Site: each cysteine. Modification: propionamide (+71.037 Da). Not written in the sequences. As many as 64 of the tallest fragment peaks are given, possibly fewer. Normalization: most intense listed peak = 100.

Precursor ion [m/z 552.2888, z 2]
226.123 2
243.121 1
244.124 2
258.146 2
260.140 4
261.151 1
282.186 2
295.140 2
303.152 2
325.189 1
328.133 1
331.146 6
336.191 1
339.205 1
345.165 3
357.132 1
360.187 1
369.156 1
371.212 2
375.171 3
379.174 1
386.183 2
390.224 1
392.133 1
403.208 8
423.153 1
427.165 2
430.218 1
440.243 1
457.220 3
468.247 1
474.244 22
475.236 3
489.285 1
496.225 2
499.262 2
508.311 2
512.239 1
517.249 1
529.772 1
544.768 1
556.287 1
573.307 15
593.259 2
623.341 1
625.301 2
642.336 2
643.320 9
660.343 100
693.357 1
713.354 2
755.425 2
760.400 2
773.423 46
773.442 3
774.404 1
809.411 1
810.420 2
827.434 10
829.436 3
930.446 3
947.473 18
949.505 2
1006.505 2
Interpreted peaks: {"403.21": "y3", "474.24": "y4", "573.31": "y5", "660.34": "y6", "773.42": "y7", "947.47": "y8", "331.15": "b3", "386.18": "y3-NH3", "457.22": "y4-NH3", "556.29": "y5-NH3", "642.34": "y6-H2O", "643.32": "y6-NH3", "755.43": "y7-H2O", "930.45": "y8-NH3", "303.15": "a3", "258.15": "int SVA", "375.17": "int CIS"}
ID: GVCISVANNR
Est. probability: 99%
Modified residues: only the fixed ones
Formula: C44H78N16O15S
Calculated monoisotopic mass: 1102.5553 Da
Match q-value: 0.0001
Precursor neutral mass: 1102.563 Da
Order not shown by the fragments: G1-V2, N8-R10

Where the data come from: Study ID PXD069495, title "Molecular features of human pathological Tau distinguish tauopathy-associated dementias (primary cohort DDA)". Organism: Homo sapiens. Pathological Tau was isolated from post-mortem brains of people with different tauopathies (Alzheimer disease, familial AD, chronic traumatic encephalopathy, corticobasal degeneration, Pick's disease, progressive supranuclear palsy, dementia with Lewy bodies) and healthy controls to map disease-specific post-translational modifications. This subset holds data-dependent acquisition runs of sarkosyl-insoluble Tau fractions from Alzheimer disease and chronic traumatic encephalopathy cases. Conditions of this sample: material: cerebral cortex; clinical group: Alzheimer disease; extract: sarkosyl-insoluble fraction. Digest: trypsin. Tandem mass spectra were obtained on timsTOF Pro.